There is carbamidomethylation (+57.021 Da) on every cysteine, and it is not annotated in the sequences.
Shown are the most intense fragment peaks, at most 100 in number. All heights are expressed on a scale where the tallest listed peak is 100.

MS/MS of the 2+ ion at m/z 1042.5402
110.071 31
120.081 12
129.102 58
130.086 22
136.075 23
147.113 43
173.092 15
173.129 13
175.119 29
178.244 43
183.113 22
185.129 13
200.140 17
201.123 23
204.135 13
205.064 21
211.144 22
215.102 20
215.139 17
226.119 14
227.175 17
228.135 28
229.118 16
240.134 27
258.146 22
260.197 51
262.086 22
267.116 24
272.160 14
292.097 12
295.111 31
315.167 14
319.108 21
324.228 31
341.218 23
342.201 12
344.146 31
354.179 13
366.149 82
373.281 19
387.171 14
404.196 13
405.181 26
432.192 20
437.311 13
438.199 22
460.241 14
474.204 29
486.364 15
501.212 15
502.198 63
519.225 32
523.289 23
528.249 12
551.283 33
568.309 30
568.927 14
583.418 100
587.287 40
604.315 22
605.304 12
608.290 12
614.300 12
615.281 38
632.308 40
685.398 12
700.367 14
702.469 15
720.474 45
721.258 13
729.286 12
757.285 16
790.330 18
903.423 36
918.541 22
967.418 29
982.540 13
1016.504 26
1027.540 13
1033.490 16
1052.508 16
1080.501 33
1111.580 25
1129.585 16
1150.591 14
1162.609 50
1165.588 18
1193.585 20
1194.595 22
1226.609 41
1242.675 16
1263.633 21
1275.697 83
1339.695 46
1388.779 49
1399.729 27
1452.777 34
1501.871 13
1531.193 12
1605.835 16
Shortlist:
1. LSGM[+15.9949]NLIIDEM[+15.9949]DHPLIIK (99%)
Modifications: oxidation on M4 and oxidation on M11; Precursor error: -1.7 ppm; Matched intensity: 51%; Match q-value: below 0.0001; Measured neutral mass: 2083.066 Da; Residues whose order the peaks leave open: L1-S2, M11-D12
Fragment ions:
mz,ion
583.42,y5
1275.70,y11-CH4SO
502.20,b5-NH3
129.10,y1-H2O
260.20,y2
1162.61,y10-CH4SO
1388.78,y12-CH4SO
1339.70,y11
720.47,y6
147.11,y1
1226.61,y10
632.31,b6
615.28,b6-NH3
1452.78,y12
519.23,b5
324.23,PLI internal
110.07,Imm-H
568.31,b6-CH4SO
240.13,b3-H2O
405.18,b4
1111.58,y9
201.12,b2
341.22,NLI internal
604.32,a6
258.15,b3
918.54,y8-CH4SO
130.09,y1-NH3
183.11,b2-H2O
319.11,GM[+15.9949]N internal
432.19,GM[+15.9949]NL internal
373.28,y3
486.36,y4
501.21,b5-H2O
387.17,b4-H2O
982.54,y8
173.13,a2
1501.87,y13-CH4SO
437.31,PLII internal
614.30,b6-H2O
292.10,SGM[+15.9949] internal
342.20,IID internal

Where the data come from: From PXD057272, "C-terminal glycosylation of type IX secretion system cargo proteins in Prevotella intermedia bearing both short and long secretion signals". Taxon: Prevotella intermedia ATCC 25611 = DSM 20706. The protein sample was treated with trypsin for digestion. Mass spectrometer: Orbitrap Fusion Lumos.